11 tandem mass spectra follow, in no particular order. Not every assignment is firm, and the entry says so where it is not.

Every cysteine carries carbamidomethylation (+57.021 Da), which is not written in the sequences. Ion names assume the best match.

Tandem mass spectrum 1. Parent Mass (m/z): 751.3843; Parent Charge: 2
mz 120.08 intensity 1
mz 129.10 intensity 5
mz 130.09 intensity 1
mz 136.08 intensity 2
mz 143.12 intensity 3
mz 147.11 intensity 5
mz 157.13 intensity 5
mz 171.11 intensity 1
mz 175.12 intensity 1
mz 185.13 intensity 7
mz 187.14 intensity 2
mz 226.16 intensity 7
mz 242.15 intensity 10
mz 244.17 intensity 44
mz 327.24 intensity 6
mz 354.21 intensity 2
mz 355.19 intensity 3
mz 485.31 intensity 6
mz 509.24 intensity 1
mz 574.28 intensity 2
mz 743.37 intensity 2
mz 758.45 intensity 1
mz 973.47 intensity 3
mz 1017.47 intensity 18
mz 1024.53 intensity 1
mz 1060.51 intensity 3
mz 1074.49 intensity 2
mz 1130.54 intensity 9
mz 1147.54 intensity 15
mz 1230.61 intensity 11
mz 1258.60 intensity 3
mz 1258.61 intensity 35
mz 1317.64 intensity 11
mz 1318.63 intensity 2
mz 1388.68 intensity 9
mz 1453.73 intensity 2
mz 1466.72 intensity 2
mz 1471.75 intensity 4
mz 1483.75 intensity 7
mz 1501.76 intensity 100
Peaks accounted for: 147.11 y1 +K, 244.17 y2 +P, 485.31 y4 +LQ, 973.47 y8, 1060.51 y9 +S, 1147.54 y10 +S, 574.28 y10^2, 1317.64 y12 +GI, 1388.68 y13 +A, 185.13 b2 +LA, 242.15 b3 +G, 1017.47 b10, 1130.54 b11 +L, 1258.61 b12 +Q, 129.10 y1-H2O, 130.09 y1-NH3, 226.16 y2-H2O, 354.21 y3-H2O, 355.19 y3-NH3, 157.13 a2, 1230.61 a12, 1501.76 p, 143.12 internal-GI-CO, 171.11 internal-GI, 120.08 imm F
Peptide: LAGISSGFFDLQPK + a sodium ion in place of a proton (+21.982 Da) (site open), 90%
From protein: Phenylalanine ammonia-lyase 1 (PAL1, P35510)

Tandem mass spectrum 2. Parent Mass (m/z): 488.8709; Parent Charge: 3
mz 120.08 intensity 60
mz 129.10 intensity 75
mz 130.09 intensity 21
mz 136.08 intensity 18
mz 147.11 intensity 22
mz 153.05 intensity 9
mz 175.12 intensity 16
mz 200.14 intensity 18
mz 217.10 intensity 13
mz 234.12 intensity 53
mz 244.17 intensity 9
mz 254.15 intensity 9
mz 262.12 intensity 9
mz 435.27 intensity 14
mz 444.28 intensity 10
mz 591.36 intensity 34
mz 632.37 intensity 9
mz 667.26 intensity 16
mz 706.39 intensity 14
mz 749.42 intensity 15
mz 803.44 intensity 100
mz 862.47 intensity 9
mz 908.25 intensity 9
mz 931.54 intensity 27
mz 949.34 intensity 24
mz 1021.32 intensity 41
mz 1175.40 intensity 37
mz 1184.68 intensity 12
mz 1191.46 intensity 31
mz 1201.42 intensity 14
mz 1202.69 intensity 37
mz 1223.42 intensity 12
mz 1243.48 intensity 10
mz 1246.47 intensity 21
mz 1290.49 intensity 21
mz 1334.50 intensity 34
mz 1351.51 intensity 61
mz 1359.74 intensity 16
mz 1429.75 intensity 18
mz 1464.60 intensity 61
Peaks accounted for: 147.11 y1 +K, 444.28 y4 +PTV, 1351.51 y11, 1021.32 b8, 129.10 y1-H2O, 130.09 y1-NH3, 1334.50 y11-NH3, 667.26 y11-H2O^2, 1201.42 b10-H2O, 1464.60 p, 120.08 imm F
Peptide: ICMFMANDPTVK with a calcium ion in place of two protons (+37.947 Da) (unlocalised), 40%

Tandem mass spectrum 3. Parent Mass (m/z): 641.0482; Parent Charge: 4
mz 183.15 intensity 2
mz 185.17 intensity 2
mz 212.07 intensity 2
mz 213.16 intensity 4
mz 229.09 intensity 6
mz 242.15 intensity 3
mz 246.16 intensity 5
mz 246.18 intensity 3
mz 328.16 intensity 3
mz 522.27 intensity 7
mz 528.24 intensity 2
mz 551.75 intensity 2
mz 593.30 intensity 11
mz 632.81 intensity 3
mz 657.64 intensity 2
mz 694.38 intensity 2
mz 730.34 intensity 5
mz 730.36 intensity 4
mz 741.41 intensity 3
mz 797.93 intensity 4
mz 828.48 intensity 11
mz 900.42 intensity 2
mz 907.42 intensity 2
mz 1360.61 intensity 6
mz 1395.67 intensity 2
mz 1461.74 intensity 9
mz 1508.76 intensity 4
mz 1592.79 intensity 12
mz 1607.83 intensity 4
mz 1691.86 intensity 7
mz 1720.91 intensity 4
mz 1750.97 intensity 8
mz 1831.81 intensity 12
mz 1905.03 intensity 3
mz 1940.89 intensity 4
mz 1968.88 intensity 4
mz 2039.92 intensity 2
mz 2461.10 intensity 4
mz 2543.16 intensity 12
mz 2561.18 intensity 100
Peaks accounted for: 246.16 y2 +AR, 522.27 y4 +FE, 593.30 y5 +A, 730.36 y6 +H, 551.75 y10^2, 1360.61 b13, 1831.81 b18, 1968.88 b19 +H, 2039.92 b20 +A, 1940.89 a19, 2561.18 p
Peptide: VANGEPLPLSQSEVPMSGHAFEAR plus a calcium ion in place of two protons (+37.947 Da), site not determined, 40%

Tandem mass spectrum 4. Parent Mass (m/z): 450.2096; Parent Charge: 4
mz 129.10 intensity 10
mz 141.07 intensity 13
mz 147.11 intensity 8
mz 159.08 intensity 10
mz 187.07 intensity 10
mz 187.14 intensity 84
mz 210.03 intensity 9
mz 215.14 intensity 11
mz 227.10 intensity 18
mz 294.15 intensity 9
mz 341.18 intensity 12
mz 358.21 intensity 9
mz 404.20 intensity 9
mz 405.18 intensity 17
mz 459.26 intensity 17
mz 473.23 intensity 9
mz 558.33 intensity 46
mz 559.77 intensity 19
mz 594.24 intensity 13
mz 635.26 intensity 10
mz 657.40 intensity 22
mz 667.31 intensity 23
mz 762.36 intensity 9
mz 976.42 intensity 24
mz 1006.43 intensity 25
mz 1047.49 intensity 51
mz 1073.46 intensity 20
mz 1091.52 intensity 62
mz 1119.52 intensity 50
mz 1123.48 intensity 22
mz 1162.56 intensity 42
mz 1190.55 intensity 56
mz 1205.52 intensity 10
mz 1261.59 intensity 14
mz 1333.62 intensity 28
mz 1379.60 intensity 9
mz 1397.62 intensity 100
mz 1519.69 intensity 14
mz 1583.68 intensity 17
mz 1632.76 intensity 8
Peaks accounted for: none made
Peptide: no peptide assigned

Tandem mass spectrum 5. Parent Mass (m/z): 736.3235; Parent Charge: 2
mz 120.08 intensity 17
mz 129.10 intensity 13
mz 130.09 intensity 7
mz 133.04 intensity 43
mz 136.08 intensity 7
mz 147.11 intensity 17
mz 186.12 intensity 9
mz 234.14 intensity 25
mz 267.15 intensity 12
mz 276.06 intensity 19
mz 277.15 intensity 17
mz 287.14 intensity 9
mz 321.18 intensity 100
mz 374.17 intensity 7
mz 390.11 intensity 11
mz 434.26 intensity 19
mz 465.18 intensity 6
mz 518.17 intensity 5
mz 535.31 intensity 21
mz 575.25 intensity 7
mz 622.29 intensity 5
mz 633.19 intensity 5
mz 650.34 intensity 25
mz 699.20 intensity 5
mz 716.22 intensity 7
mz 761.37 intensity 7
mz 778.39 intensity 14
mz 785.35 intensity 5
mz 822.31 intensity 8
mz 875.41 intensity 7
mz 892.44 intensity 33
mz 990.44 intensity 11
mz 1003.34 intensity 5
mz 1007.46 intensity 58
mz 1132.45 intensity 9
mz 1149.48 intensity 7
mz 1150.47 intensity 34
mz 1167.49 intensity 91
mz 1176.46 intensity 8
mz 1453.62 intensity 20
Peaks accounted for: 147.11 y1 +K, 234.14 y2 +S, 321.18 y3 +S, 434.26 y4 +I, 535.31 y5 +T, 650.34 y6 +D, 778.39 y7 +Q, 892.44 y8 +N, 1007.46 y9 +D, 1167.49 y10 +C, 465.18 b3 +(fo)-YIC, 822.31 b6 +DNQ, 129.10 y1-H2O, 130.09 y1-NH3, 761.37 y7-NH3, 875.41 y8-NH3, 990.44 y9-NH3, 1149.48 y10-H2O, 1150.47 y10-NH3, 575.25 y10-H2O^2, 287.14 b2-H2O, 277.15 a2, 276.06 internal-CD, 390.11 internal-CDN, 518.17 internal-CDNQ, 133.04 imm C(cam), 136.08 imm Y
Peptide: (fo)-YICDNQDTISSK, 80%

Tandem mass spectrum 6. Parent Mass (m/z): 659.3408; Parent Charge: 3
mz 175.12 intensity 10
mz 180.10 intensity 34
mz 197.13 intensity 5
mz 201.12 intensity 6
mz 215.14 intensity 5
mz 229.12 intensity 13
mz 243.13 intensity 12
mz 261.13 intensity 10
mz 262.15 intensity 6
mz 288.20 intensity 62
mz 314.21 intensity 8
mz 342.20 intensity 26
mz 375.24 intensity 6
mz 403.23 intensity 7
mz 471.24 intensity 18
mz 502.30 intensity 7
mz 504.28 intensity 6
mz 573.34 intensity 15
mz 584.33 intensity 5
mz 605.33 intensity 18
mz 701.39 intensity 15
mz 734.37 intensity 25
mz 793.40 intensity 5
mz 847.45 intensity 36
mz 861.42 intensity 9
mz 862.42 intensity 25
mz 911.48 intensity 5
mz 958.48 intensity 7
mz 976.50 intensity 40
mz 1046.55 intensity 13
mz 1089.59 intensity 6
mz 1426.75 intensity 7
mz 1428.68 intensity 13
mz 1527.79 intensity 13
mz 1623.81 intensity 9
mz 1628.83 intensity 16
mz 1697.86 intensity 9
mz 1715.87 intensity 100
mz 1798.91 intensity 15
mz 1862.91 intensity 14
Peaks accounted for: none made
Peptide: not identified

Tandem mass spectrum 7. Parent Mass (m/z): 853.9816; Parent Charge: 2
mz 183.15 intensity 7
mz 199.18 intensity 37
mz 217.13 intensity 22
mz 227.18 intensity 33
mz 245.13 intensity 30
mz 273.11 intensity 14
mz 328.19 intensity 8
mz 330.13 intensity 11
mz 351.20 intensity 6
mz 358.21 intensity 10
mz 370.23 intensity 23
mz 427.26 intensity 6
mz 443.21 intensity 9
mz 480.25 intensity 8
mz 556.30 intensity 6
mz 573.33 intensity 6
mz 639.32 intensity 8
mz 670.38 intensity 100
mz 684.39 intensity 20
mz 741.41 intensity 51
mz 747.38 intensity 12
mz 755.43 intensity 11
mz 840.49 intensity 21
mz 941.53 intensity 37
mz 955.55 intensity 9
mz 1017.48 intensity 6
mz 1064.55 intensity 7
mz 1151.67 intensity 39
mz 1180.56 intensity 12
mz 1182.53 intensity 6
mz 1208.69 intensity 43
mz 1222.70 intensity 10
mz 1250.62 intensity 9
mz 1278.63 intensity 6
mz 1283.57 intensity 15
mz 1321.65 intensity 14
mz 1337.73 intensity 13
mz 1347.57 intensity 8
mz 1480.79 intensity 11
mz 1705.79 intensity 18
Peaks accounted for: 573.33 y5, 670.38 y6 +P, 741.41 y7 +A, 840.49 y8 +V, 941.53 y9 +T, 1151.67 y11 +PI, 1208.69 y12 +G, 1337.73 y13 +E, 1480.79 y14 +E(me), 227.18 b2 +II, 370.23 b3 +E(me), 556.30 b5 +EG, 199.18 a2, 273.11 internal-E(me)E, 330.13 internal-E(me)EG, 443.21 internal-IE(me)EG
Peptide: IIE(me)EGPITVAPPETVK, 90%
Precursor mass error: -0.9 ppm; Share of listed intensity explained: 63%

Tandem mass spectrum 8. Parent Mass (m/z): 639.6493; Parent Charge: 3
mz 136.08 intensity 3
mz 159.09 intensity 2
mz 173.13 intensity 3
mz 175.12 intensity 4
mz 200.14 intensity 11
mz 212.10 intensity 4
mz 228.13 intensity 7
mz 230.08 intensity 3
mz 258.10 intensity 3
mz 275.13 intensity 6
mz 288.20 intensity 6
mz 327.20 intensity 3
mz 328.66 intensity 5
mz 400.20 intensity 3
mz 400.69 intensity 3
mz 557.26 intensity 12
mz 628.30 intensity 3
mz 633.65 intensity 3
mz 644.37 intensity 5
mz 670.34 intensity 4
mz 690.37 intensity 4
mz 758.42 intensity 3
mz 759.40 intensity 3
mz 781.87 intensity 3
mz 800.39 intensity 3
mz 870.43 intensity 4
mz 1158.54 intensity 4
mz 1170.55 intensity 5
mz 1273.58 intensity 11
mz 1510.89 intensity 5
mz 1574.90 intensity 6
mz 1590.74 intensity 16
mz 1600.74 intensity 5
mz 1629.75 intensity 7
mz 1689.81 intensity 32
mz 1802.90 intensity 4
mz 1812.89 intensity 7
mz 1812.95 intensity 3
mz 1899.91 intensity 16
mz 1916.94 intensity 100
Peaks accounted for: 175.12 y1 +R, 288.20 y2 +L, 644.37 y5 +INE, 759.40 y6 +D, 1590.74 y12, 1689.81 y13 +V, 1802.90 y14 +L, 228.13 b2 +NL, 327.20 b3 +V, 1158.54 b9, 1273.58 b10 +D, 1629.75 b13 +INE, 200.14 a2, 633.65 p-H2O^3, 1916.94 p, 136.08 imm Y
Peptide: NLVYKEPLYDINELR plus a calcium ion in place of two protons (+37.947 Da), site not determined, 90%

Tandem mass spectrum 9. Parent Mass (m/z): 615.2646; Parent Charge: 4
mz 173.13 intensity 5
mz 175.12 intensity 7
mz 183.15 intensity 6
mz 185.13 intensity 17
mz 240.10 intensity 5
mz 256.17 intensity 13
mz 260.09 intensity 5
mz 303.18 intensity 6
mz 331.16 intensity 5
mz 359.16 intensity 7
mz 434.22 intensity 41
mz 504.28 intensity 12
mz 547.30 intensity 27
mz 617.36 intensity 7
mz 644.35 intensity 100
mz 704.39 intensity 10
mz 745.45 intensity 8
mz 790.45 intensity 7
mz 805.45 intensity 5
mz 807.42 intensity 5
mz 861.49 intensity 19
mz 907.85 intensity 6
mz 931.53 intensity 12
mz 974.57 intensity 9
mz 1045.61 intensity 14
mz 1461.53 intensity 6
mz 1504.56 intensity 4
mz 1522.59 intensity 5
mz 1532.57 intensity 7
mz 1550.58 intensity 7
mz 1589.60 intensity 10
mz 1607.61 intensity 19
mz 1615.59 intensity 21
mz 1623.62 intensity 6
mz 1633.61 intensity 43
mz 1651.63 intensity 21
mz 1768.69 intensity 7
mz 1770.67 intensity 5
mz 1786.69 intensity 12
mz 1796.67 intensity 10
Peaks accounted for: 175.12 y1 +R, 303.18 y2 +Q, 434.22 y3 +M, 547.30 y4 +L, 644.35 y5 +P, 807.42 y6 +Y, 1550.58 b13, 1651.63 b14 +T, 240.10 b2-H2O, 1461.53 b12-H2O, 1532.57 b13-H2O, 1633.61 b14-H2O, 1796.67 b15-H2O, 1522.59 a13
Peptide: EQVFTYVDDPCSATYPLMQR + a calcium ion in place of two protons (+37.947 Da) (site open), 40%

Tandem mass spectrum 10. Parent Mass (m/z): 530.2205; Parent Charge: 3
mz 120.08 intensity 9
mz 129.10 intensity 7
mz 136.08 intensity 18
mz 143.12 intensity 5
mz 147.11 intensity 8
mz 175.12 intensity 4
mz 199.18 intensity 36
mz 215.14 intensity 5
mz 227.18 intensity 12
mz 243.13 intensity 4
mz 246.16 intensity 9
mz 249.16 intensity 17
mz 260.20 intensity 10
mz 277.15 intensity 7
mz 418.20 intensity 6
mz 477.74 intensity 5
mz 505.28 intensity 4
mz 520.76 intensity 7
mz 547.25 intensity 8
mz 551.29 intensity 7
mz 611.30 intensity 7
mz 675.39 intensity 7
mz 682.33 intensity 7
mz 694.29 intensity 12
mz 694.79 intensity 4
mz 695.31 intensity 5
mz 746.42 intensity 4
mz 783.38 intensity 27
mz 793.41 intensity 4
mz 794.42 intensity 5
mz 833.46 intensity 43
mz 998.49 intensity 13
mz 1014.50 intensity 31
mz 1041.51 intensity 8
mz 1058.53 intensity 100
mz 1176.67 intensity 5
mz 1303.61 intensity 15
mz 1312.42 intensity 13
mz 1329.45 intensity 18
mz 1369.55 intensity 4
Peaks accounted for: 147.11 y1 +K, 260.20 y2 +I, 694.29 y14^2, 1329.45 b14, 129.10 y1-H2O, 1369.55 y14-H2O, 1312.42 b14-NH3
Peptide: SNGGGVDAMLCGGDIK and a potassium ion in place of a proton (+37.956 Da), position not fixed by the fragments, 30%

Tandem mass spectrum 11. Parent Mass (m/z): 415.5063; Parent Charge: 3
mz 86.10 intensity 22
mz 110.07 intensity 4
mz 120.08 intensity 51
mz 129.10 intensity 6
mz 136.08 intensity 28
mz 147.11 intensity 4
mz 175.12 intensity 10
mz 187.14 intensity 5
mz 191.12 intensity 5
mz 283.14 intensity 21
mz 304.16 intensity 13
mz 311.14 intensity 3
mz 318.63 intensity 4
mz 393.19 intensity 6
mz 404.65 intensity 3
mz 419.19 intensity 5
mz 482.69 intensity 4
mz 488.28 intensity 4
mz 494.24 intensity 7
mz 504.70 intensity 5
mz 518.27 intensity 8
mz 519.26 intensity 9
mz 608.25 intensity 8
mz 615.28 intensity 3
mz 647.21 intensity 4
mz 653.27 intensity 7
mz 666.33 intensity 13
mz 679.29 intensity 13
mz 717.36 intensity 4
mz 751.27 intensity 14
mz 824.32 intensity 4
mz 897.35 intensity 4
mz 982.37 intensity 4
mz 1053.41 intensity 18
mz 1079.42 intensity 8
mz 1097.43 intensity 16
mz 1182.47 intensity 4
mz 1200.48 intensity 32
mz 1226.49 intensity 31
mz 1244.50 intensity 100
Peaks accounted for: 175.12 y1 +R, 393.19 y3 +SM, 494.24 y4 +T, 647.21 y5 +D(ca), 897.35 y7 +LH, 1097.43 y9 +AE, 751.27 b6, 504.70 y8-H2O^2, 1079.42 y9-H2O, 191.12 a2, 1244.50 p, 86.10 imm L/I, 110.07 imm H, 120.08 imm F
Peptide: FAELHDTSMR, carrying a calcium ion in place of two protons (+37.947 Da) at an undetermined site, 90%

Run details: Species sampled: Arabidopsis thaliana. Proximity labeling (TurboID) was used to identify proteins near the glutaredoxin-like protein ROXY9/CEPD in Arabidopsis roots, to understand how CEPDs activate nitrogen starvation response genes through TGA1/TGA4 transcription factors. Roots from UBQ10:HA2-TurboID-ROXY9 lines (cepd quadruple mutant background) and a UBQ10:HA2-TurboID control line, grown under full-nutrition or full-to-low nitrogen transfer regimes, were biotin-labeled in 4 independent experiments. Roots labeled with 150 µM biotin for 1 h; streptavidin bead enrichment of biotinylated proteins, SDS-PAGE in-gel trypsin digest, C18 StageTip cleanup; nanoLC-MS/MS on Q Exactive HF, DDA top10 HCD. Digestion of the proteins employed trypsin. Note that the instrument was Q Exactive HF. The peak lists were processed by MaxQuant, which moves fragments of known charge to their 1+ m/z.